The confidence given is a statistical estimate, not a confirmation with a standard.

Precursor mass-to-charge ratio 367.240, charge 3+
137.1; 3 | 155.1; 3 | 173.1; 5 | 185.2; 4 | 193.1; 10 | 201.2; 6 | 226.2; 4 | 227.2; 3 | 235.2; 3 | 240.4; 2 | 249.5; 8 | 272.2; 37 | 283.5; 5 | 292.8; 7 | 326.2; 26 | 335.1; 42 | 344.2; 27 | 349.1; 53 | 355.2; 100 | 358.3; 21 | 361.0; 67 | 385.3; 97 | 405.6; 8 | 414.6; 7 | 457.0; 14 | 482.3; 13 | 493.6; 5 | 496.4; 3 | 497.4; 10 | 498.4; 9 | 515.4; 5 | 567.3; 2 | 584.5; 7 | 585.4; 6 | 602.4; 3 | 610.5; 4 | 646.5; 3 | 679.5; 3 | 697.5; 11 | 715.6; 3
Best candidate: K[+8.0142]K[+8.0142]IESLLSR[+10.0083]
Assignment confidence: confident
Modified residues: a heavy SILAC label on K1, a heavy SILAC label on K2 and a heavy SILAC label on R9; Chemical formula: C29[13C]18H88N6[15N]8O14; Matched intensity: 33%; Cleavages seen: 6 of 8; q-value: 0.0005; Protein match: Transcriptional regulator SarA (sarA, A6QES8); Residues: 102-110; Species: Staphylococcus aureus; Precursor neutral mass: 1098.698 Da; Residues whose order the peaks leave open: K2-E4
Ion assignments: 385.3 y3; 272.2 y2; 358.3 a3 or b6^2; 482.3 y8^2; 697.5 b6-H2O or y6-NH3; 193.1 y3^2; 497.4 b4-H2O; 515.4 b4; 185.2 y1; 715.6 b6; 602.4 b5; 567.3 y5-H2O

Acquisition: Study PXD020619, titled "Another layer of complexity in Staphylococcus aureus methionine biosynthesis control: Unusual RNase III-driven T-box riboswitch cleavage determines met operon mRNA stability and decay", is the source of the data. Organism of origin: Staphylococcus aureus subsp. aureus str. Newman. Recorded for this sample: strain: Newman; material: cells; medium: chemically defined medium without methionine; treatment: methionine addition after methionine deprivation; dose: 10 mM methionine. The peptides result from digestion with trypsin. MS2 resolution: low (0.5 m/z tolerance).